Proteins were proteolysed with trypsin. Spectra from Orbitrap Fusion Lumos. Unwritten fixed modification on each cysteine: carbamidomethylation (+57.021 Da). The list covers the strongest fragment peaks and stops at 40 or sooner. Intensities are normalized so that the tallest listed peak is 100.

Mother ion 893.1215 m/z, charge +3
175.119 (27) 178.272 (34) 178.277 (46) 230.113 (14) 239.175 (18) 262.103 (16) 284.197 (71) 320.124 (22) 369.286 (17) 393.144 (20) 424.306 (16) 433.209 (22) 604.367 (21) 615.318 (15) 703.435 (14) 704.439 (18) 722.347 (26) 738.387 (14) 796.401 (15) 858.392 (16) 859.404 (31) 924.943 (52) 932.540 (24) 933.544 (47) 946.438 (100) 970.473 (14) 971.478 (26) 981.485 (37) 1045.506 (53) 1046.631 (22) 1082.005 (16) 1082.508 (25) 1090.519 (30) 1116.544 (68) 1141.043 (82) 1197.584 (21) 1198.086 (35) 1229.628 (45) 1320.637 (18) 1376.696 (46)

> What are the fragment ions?
175.119 is y(1), 722.347 is y(6), 859.404 is y(7), 946.438 is y(8), 1045.506 is y(9), 1116.544 is y(10), 1229.628 is y(11), 615.318 is y(11)++, 1376.696 is y(12), 738.387 is y(13)++, 924.943 is y(16)++, 981.485 is y(17)++, 1090.519 is y(18)++, 1141.043 is y(19)++, 1197.584 is y(20)++, 284.197 is b(3), 1082.005 is y(18)-NH3++, 320.124 is internal TW(+31.99), 433.209 is internal LTW(+31.99), 1082.508 is y(18)-NH3++ isotope, 1198.086 is y(20)++ isotope

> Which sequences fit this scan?
LGLLTW(+31.99)IEEDVFLAVSHSEFSPR, 90%

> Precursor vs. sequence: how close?
By calculation the m/z is 893.1218, which means an error of -0.3 ppm.

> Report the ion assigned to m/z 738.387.
The annotation at m/z 738.387 is y(13)++, which stands for the last 13 residues (VFLAVSHSEFSPR), charge 2+.

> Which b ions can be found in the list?
b3.